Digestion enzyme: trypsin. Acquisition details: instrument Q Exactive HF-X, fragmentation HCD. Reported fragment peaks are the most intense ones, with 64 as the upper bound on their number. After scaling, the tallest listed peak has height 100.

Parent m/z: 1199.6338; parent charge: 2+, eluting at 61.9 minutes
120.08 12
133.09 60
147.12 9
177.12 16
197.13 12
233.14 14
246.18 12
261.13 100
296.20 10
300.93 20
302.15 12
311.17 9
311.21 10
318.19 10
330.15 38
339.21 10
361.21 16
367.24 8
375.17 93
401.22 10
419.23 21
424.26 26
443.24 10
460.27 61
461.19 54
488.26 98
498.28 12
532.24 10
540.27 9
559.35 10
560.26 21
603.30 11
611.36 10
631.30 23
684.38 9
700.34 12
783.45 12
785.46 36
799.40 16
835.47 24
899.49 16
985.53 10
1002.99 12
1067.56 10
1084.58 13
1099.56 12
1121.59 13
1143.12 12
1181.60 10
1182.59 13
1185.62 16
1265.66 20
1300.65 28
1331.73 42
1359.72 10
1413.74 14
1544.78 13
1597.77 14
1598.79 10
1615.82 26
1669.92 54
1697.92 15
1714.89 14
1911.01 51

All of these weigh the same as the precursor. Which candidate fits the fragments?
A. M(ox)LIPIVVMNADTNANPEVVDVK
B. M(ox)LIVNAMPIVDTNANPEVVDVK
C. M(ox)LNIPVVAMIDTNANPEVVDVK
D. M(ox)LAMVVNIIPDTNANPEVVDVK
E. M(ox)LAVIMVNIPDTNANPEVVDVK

Answer: C
The b and y ion matches total 9 for A, 9 for B, 19 for C, 9 for D and 9 for E.

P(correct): 99%
Fragment annotation: 147.12: y1+ +K, 246.18: y2+ +V, 361.21: y3+ +D, 559.35: y5+ +VV, 785.46: y7+ +PE, 899.49: y8+ +N, 1084.58: y10+ +NA, 1185.62: y11+ +T, 1300.65: y12+ +D, 1413.74: y13+ +I, 1544.78: y14+ +M, 1615.82: y15+ +A, 1714.89: y16+ +V, 1911.01: y18+ +PV, 261.13: b2+ +M(ox)L, 375.17: b3+ +N, 488.26: b4+ +I, 684.38: b6+ +PV, 783.45: b7+ +V, 985.53: b9+ +AM, 1067.56: y10-NH3+, 1598.79: y15-NH3+, 799.40: y15-H2O++, 197.13: b2-CH4SO+, 311.17: b3-CH4SO+, 424.26: b4-CH4SO+, 233.14: a2+, 460.27: a4+, 296.20: internal PVV, 302.15: internal VAM, 367.24: internal PVVA, 498.28: internal PVVAM, 540.27: internal PEVVD, 611.36: internal PVVAMI